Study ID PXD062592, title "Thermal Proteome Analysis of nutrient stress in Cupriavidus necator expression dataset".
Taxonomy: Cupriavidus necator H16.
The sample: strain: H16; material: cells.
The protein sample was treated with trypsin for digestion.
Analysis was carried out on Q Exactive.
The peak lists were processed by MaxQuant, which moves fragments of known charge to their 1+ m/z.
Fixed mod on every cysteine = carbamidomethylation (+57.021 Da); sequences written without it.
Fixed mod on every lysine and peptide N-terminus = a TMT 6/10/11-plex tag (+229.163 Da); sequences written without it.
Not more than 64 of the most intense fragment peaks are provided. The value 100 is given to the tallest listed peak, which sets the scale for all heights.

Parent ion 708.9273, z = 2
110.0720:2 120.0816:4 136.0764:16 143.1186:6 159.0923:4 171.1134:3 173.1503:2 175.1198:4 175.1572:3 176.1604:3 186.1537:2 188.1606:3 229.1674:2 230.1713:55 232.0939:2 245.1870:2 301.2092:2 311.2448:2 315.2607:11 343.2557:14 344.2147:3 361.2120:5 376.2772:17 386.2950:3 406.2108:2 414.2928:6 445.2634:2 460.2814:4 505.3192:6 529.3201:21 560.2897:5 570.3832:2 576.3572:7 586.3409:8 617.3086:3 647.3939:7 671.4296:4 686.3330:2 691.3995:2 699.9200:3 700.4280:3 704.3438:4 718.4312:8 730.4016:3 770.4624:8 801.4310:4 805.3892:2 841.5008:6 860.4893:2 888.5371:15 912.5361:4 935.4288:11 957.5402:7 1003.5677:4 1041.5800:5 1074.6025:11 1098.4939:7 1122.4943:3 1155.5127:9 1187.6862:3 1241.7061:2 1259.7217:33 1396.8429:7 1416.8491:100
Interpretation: IADGLAAAEK
Conf.: 99%
Chemical formula: C57[13C]8H111N13[15N]2O19
Calculated monoisotopic mass: 1415.8390 Da
Precursor mass error: +0.8 ppm
Intensity explained: 62%
Cleavages seen: 9 of 9
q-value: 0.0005
Protein match: ATP synthase subunit b (atpF, Q0K5M3)
Location: 40-49
Ions assigned: 230.1713 -> whole tag, 315.2607 -> a1, 343.2557 -> b1, 376.2772 -> y1, 386.2950 -> a2, 414.2928 -> b2, 505.3192 -> y2, 529.3201 -> b3, 576.3572 -> y3, 586.3409 -> b4, 647.3939 -> y4, 699.9200 -> prec-H2O++, 700.4280 -> prec-H2O++ iso1, 718.4312 -> y5, 770.4624 -> b6, 841.5008 -> b7, 888.5371 -> y7, 912.5361 -> b8, 1003.5677 -> y8, 1041.5800 -> b9, 1074.6025 -> y9, 1416.8491 -> prec